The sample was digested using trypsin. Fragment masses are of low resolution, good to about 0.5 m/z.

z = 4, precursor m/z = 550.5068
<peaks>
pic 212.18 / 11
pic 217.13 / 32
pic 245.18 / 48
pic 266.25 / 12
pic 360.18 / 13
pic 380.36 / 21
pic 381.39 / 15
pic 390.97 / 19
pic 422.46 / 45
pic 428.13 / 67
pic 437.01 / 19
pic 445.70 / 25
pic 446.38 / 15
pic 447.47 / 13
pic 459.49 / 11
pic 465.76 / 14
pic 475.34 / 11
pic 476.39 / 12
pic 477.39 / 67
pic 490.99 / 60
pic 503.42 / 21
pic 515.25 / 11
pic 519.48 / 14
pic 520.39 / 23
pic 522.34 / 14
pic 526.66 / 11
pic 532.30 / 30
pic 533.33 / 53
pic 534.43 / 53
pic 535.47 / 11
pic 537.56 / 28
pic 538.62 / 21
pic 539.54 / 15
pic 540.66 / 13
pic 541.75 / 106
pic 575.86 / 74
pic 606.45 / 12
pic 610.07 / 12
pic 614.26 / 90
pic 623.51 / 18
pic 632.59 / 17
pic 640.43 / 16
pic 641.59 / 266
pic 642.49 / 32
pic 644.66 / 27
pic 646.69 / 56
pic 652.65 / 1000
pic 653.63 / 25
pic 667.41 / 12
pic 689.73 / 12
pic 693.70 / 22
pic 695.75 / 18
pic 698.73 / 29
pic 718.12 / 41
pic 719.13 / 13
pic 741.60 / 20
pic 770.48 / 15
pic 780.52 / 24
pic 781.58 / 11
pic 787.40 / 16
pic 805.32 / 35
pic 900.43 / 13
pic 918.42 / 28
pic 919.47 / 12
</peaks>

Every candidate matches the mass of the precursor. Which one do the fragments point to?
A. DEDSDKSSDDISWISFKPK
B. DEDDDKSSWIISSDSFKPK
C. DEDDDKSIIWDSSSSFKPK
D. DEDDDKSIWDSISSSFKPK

DEDDDKSIWDSISSSFKPK, candidate D.

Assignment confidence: very strong
Peak annotations: 652.65: y17³⁺ or b17³⁺; 641.59: y11²⁺; 614.26: y16³⁺; 490.99: y9²⁺; 245.18: b2; 805.32: b7; 217.13: a2; 918.42: b8; 780.52: y7; 741.60: y13²⁺; 919.47: b8 M+1; 781.58: y7 M+1